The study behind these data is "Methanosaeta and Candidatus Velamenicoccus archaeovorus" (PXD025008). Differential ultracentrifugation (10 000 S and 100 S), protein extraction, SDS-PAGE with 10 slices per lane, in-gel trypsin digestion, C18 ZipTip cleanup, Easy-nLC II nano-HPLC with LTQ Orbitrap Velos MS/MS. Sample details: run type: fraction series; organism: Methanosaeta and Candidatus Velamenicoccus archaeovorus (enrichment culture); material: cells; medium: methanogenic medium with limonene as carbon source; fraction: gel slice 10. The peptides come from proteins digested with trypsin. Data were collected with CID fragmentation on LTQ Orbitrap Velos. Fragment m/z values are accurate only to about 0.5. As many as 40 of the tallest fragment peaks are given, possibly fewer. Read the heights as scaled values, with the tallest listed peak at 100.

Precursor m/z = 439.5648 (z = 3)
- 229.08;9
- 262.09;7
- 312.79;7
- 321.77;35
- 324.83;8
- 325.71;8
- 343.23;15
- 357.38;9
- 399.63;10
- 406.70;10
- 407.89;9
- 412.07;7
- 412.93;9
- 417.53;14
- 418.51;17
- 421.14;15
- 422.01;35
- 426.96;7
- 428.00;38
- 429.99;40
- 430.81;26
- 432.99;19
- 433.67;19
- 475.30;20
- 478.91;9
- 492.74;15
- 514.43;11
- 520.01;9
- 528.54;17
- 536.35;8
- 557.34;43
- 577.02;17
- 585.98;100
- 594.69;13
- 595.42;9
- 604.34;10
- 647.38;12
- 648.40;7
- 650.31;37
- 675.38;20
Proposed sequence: IRKEDAENVDK
Reliability: 99%
Error: -0.5 ppm
Intensity explained: 45%
Order not fixed by the main ion series: I1-D5
What each peak is: 585.98 -> b10^2; 422.01 -> b7^2; 321.77 -> b5^2; 475.30 -> y4; 675.38 -> y6; 433.67 -> p-H2O^3; 577.02 -> b10-H2O^2; 528.54 -> b9^2; 343.23 -> y3-H2O; 604.34 -> y5; 478.91 -> b8^2; 357.38 -> b6^2; 412.93 -> b7-H2O^2; 312.79 -> b5-H2O^2; 262.09 -> y2